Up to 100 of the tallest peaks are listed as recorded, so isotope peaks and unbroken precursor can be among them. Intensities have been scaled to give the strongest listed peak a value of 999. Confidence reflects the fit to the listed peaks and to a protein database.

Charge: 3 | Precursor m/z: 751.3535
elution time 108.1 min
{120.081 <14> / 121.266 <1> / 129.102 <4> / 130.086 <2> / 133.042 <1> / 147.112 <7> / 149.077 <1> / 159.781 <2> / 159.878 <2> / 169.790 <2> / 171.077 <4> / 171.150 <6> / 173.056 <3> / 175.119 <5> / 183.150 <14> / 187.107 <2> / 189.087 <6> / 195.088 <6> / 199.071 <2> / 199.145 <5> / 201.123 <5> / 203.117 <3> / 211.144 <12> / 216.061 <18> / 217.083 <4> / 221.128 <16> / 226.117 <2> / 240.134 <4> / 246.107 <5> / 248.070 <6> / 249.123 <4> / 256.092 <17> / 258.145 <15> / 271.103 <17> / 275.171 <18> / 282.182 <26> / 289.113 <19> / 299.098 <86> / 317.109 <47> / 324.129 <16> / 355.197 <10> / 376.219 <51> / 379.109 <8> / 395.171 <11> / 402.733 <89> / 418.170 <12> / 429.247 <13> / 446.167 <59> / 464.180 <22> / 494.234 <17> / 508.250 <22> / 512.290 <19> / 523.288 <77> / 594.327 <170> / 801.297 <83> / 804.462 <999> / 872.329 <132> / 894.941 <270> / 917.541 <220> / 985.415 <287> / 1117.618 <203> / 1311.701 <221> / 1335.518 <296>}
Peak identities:
imm(F)	120.08
y(1)-18	129.10
y(1)-17	130.09
imm(C(cam))	133.04
y(1)	147.11
int LP-28	183.15
int DT-28	189.09
int GH	195.09
int DT-18	199.07
int LP	211.14
b(2)	216.06
int DT	217.08
int TF-28	221.13
int SC(+57.02)	248.07
int TF	249.12
y(2)-17	258.15
y(2)	275.17
int ALP	282.18
a(3)	289.11
b(3)-18	299.10
b(3)	317.11
int GHE	324.13
y(3)	376.22
int SC(+57.02)M	379.11
y(7)^2+	402.73
int PLAF	429.25
b(4)-18	446.17
b(4)	464.18
y(4)	523.29
y(5)	594.33
y(7)	804.46
y(16)^2+	894.94
y(8)	917.54
y(10)	1117.62
y(12)	1311.70
b(12)	1335.52
Top candidate: (+43.01)-GDTFSC(+57.02)MVGHEALPLAFTQK
Conf.: 0.85
PTMs: carbamylation on the N-terminus and carbamidomethylation on C6; Formula: C98H150N26O31S2; Calculated monoisotopic mass: 2251.0402 Da; Precursor mass error: -0.7 ppm; Observed mass: 2251.039 Da; Residues whose order the peaks leave open: G1-D2, S5-V8, G9-H10, E11-A12, P14-L15

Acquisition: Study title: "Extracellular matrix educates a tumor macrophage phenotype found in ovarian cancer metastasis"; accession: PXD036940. Sample origin: Homo sapiens. Sample conditions: clinical group: ovarian cancer metastasis; extract: ECM enrichment, urea solubilization, trypsin digest. The digestion used trypsin. For these measurements the instrument was Q Exactive.